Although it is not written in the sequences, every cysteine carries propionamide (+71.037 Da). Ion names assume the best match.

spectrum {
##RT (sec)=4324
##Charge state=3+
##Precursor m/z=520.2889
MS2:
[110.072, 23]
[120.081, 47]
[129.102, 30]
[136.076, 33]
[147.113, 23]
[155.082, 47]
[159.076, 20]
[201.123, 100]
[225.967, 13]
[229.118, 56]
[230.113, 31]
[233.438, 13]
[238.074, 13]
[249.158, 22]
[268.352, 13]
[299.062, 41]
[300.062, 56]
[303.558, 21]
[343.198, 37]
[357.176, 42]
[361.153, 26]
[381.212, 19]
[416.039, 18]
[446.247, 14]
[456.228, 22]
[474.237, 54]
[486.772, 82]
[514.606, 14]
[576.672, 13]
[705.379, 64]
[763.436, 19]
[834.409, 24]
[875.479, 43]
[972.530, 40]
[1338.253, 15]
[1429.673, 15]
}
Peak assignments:
y1-H2O 129.10
y1 147.11
b2 159.08
b3 230.11
b4 343.20
b5-H2O 456.23
b5 474.24
y9^2+ 486.77
p-NH3^3+ 514.61
y6 705.38
y8 875.48
y9 972.53
Candidate sequences:
1. TGAIMIPGISQLTEK - very high
PTMs: none; Chemical formula: C68H119N17O22S; Calculated monoisotopic mass: 1557.8436 Da; Explained intensity: 40%; Bond coverage: 8 of 14; Protein's organism: Bos taurus; Precursor neutral mass: 1557.845 Da; Order taken from the database: T1-G2, G8-I9, S10-E14

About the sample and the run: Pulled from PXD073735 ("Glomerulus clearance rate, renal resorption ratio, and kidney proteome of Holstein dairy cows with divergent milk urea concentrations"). Source organism: Bos taurus. The sample: strain: German Holstein; material: kidney cortex and medulla; medium: total mixed ration, 15% crude protein. Digestion protease: trypsin. The spectra were recorded on Q Exactive HF.